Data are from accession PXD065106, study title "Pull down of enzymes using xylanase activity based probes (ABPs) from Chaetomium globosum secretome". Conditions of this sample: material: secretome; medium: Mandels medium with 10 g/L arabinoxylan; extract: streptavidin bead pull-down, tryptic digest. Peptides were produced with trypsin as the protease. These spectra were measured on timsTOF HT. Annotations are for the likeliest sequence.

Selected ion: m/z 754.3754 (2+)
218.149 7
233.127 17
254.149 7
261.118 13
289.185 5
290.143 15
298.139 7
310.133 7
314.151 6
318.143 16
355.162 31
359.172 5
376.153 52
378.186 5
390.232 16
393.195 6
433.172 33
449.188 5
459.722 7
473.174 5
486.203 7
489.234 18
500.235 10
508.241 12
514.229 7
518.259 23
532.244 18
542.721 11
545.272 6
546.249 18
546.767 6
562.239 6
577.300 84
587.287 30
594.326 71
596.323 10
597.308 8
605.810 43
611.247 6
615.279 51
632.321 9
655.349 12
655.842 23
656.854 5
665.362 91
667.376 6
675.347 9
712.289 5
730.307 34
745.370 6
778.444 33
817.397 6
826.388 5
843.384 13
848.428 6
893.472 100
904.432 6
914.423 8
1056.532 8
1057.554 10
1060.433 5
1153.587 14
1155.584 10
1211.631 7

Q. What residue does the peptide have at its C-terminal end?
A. Lysine, written K.

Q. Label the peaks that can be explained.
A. 218.149 is y(2); 289.185 is y(3); 390.232 is y(4); 594.326 is y(6); 665.362 is y(7); 778.444 is y(8); 893.472 is y(9); 1056.532 is y(10); 1153.587 is y(11); 577.300 is y(11)++; 605.810 is y(12)++; 655.349 is y(13)++; 298.139 is b(3); 355.162 is b(4); 615.279 is b(6); 730.307 is b(7); 843.384 is b(8); 914.423 is b(9); 712.289 is b(7)-H2O; 745.370 is prec-H2O++; 254.149 is VGP internal; 318.143 is GPY internal; 433.172 is GPYD internal; 489.234 is PYDI internal

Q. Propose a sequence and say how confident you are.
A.
  (pyro)-QSVGPYDIAGFTAAK [99%]

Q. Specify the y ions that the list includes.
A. y2, y3, y4, y6, y7, y8, y9, y10, y11, y12 and y13.

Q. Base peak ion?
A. The identity of the m/z 893.472 peak is y(9): the last 9 residues (DIAGFTAAK), charge 1+.

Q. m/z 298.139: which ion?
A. m/z 298.139 represents b(3), namely the first 3 residues (QSV), charge 1+.

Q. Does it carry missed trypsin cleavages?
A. There are none.